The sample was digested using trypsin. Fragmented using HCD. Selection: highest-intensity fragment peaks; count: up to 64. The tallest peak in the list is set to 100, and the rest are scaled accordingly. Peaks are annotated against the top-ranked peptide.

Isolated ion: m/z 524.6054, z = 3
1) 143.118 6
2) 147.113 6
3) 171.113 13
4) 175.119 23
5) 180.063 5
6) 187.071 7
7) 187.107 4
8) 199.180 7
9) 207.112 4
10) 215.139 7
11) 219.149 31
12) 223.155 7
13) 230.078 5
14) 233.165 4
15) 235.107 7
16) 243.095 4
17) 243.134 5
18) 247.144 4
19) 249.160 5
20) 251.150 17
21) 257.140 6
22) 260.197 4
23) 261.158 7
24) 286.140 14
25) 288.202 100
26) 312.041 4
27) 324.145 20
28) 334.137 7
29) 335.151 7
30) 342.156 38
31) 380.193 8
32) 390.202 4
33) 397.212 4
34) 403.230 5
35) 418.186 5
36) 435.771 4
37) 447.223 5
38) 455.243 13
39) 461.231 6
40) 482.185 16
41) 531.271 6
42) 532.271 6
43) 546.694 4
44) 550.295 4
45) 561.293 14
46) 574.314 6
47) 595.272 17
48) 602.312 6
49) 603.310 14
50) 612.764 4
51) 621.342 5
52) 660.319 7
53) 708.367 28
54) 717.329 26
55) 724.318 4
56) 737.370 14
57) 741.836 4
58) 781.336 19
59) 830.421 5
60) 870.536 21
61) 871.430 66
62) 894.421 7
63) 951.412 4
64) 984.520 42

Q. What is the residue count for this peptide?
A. Number of residues: 13.

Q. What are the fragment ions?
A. y1 at 175.12; y2 at 288.20; y3 at 403.23; y4 at 550.30; y5 at 621.34; y6 at 708.37; y7 at 871.43; y8 at 984.52; y9 2+ at 561.29; b2 at 247.14; a2 at 219.15; HL-CO internal at 223.16; HL internal at 251.15; AFD internal at 334.14; GFH internal at 342.16; AFDL internal at 447.22; GFHL internal at 455.24

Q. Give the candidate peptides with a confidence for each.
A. VFGFHLYSAFDLR
Certainty: very high, 99%
Other candidates: -

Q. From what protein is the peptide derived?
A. Uncharacterized protein (B9G79_06935, A0A1Z3ND89, Bdellovibrio bacteriovorus), residues 29 to 41.

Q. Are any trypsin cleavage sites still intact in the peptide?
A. None present.